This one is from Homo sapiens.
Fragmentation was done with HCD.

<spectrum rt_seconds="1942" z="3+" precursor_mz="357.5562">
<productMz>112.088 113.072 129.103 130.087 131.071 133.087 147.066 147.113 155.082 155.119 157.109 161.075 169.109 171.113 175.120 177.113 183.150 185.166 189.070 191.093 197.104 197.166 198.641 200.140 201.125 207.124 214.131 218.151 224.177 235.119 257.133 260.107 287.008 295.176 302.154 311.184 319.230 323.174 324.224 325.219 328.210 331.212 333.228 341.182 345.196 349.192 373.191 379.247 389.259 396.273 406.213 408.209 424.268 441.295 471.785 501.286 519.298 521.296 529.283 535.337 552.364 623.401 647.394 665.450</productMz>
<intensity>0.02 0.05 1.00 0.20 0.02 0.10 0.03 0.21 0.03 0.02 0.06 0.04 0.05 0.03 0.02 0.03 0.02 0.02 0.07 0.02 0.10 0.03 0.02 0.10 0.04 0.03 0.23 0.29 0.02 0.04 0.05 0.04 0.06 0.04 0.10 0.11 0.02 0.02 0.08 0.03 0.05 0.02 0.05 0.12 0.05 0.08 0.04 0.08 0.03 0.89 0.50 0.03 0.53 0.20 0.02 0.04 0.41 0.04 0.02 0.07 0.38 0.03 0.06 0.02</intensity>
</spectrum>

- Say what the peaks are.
  - 147.11: y1
- 218.15: y2
- 349.19: y3
- 406.21: y4
- 519.30: y5
- 647.39: y6
- 214.13: b2
- 311.18: b3
- 424.27: b4
- 552.36: b5
- 665.45: b6
- 333.23: b6(2+)
- 129.10: y1-H2O
- 130.09: y1-NH3
- 200.14: y2-H2O
- 201.13: y2-NH3
- 197.10: b2-NH3
- 535.34: b5-NH3
- 324.22: b6-H2O(2+)
- 396.27: a4
- 155.08: internal GP
- 161.08: internal GM-CO
- 171.11: internal LG
- 189.07: internal GM
- 260.11: internal GMA
- 302.15: internal LGM
- 373.19: internal LGMA
- 112.09: R-NH3 immonium

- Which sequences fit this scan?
  RGPIKLGMAK
ID confidence: 99%

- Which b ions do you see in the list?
  b2, b3, b4, b5 and b6.

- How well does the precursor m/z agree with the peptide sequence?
  The theoretical value, m/z 357.5549, yields a relative error of +3.5 ppm.